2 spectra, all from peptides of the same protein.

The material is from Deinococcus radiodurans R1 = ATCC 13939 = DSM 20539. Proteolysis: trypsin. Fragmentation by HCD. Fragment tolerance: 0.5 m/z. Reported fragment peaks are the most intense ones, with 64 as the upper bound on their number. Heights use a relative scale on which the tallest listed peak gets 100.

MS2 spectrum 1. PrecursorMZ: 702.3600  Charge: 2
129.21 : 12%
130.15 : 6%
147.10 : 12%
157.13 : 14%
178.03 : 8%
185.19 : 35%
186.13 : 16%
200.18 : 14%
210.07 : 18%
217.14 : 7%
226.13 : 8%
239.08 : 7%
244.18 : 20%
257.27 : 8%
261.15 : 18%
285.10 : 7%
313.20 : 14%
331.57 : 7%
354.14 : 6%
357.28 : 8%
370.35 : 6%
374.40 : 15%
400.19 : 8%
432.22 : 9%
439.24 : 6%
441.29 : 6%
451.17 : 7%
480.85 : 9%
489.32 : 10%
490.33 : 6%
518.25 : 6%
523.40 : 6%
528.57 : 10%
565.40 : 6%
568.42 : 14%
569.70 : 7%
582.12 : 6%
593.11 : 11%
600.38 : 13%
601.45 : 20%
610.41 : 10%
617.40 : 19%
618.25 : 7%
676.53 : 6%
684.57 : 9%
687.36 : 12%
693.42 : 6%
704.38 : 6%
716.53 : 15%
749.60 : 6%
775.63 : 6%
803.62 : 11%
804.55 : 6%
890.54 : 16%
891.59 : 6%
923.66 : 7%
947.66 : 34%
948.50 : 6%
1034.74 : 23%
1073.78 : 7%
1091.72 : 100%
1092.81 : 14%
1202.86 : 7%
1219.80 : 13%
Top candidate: IAQGSGSSVQDINK
Conf.: firm, 99%
Ions assigned: [(129.21, "y1-H2O"), (147.10, "y1"), (157.13, "a2"), (185.19, "b2"), (244.18, "y2-NH3"), (261.15, "y2"), (313.20, "b3"), (357.28, "y3-NH3"), (370.35, "b4"), (374.40, "y3"), (439.24, "b5-H2O"), (489.32, "y4"), (600.38, "y5-NH3"), (601.45, "b7"), (610.41, "y12^2"), (617.40, "y5"), (618.25, "y5+i"), (693.42, "prec-H2O^2"), (716.53, "y6"), (803.62, "y7"), (804.55, "y7+i"), (890.54, "y8"), (891.59, "y8+i"), (947.66, "y9"), (948.50, "y9+i"), (1034.74, "y10"), (1073.78, "y11-H2O"), (1091.72, "y11"), (1092.81, "y11+i"), (1219.80, "y12")]

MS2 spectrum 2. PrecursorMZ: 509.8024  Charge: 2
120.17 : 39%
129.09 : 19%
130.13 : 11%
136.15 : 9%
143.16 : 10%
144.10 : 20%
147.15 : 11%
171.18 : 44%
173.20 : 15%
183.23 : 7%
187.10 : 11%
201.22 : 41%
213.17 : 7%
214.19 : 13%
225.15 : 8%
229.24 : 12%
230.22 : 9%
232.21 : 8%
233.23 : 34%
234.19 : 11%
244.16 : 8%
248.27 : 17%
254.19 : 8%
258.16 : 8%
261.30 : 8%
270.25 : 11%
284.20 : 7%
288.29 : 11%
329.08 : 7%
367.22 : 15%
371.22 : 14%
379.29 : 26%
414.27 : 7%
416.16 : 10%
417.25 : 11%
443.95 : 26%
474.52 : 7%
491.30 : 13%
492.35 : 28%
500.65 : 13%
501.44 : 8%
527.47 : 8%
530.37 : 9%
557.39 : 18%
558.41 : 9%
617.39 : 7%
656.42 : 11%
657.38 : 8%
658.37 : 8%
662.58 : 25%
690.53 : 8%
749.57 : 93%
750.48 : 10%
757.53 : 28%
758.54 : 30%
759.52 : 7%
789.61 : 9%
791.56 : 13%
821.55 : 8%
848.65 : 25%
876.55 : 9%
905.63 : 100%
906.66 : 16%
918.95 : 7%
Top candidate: IGVSGLIMTK
Conf.: firm, 99%
Ions assigned: [(143.16, "a2"), (147.15, "y1"), (171.18, "b2"), (248.27, "y2"), (270.25, "b3"), (379.29, "y3"), (414.27, "b5"), (474.52, "y4-H2O"), (492.35, "y4"), (527.47, "b6"), (662.58, "y6"), (749.57, "y7"), (750.48, "y7+i"), (848.65, "y8"), (905.63, "y9"), (906.66, "y9+i")]

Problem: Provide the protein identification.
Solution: Signal recognition particle protein (ffh, Q9RTC9).

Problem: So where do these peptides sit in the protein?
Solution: IGVSGLIMTK (238-247), IAQGSGSSVQDINK (393-406).

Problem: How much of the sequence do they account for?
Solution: Residues covered: 24; residues in the protein: 452; coverage: 5%.